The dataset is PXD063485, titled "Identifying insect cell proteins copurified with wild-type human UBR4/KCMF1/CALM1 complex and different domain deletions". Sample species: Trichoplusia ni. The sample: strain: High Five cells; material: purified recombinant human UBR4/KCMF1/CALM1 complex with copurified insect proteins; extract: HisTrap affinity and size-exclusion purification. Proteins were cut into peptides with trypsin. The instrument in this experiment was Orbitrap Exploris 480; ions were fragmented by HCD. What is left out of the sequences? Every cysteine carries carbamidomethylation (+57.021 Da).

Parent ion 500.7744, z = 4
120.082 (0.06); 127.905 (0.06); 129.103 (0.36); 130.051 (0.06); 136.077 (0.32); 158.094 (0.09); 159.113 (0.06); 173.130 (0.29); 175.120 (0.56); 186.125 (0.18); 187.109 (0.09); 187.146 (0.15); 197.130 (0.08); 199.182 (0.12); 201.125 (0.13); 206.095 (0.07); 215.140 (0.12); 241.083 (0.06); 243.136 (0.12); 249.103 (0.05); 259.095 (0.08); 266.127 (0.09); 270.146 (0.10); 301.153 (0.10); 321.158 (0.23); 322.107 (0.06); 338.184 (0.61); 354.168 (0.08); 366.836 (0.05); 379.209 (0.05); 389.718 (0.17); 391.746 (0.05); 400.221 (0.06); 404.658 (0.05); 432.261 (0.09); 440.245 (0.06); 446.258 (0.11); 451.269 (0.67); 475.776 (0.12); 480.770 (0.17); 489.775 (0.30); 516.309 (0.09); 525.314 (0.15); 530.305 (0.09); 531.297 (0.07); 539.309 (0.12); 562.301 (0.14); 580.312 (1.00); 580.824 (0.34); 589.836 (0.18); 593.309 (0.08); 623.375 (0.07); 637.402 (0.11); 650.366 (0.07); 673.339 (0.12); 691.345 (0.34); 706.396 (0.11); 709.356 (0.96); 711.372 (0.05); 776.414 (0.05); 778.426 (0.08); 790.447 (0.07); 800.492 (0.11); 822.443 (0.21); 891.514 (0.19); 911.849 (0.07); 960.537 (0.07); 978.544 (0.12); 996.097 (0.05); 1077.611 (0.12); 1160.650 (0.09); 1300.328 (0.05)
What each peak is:
175.12,y_1
338.18,y_2
451.27,y_3
580.31,y_4
709.36,y_5
822.44,y_6
186.13,b_2
301.15,b_3
400.22,b_4
650.37,b_6
778.43,b_7
389.72,b_7++
891.51,b_8
446.26,b_8++
978.54,b_9
489.78,b_9++
1077.61,b_10
539.31,b_10++
589.84,b_11++
158.09,y_1-NH3
321.16,y_2-NH3
562.30,y_4-H2O
691.35,y_5-H2O
960.54,b_9-H2O
480.77,b_9-H2O++
530.31,b_10-H2O++
1160.65,b_11-H2O
580.82,b_11-H2O++
159.11,internal-SV-CO
173.13,internal-LS-CO
187.11,internal-SV
187.15,internal-TL-CO
197.13,internal-TL-H2O
201.13,internal-LS
215.14,internal-TL
241.08,internal-EE-H2O
243.14,internal-LE
259.10,internal-EE
266.13,internal-HQ
379.21,internal-IHQ
136.08,imm Y
Assignment: GKDVIHQLSVTLEELYR
ID confidence: 0.99
Molecular formula: C89H146N24O28
Monoisotopic mass: 1999.0738 Da
Precursor mass error: -2.7 ppm
Backbone bonds with an ion: 14 of 16
Species: Trichoplusia ni
Order not shown by the fragments: G1-K2, I5-H6